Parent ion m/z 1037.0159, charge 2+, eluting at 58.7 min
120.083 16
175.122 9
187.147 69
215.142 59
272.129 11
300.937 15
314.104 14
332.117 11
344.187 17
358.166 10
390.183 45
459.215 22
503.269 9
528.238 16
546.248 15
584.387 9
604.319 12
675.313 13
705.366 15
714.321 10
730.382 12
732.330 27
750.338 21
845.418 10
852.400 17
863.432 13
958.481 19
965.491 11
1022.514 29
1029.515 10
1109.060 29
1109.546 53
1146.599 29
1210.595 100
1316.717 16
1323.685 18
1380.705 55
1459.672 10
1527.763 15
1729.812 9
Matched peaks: 120.083 is immonium F, 187.147 is a2, 215.142 is b2, 344.187 is b3, 358.166 is internal LED, 390.183 is y3, 459.215 is b4, 503.269 is y4, 528.238 is b5-H2O, 546.248 is b5, 604.319 is y5, 675.313 is b6-H2O, 705.366 is y6, 732.330 is b7-H2O, 750.338 is b7, 845.418 is b8-H2O, 852.400 is y7, 863.432 is b8, 965.491 is y8, 1022.514 is y9, 1109.546 is y10, 1146.599 is y11-CH4SO, 1210.595 is y11, 1323.685 is y12, 1380.705 is y13, 1527.763 is y14
Interpretation: TLEDSFGITSGLM(+15.99)TTIHAY (high)
Molecular formula: C91H141N21O32S
Calculated mass: 2071.9772 Da
Source protein: Glyceraldehyde-3-phosphate dehydrogenase (gap, A0A1D2K175)
Protein positions: 162-180
Observed mass: 2072.017 Da
Cleavage: one end was not made by the enzyme
Residues whose order the peaks leave open: T1-L2, H17-Y19

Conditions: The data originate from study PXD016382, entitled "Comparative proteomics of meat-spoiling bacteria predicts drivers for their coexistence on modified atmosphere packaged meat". The sample: material: bacterial cells; medium: meat simulation medium; time: exponential growth phase. Digestion enzyme: trypsin. For these measurements the instrument was Q Exactive HF-X and fragmentation was done by HCD.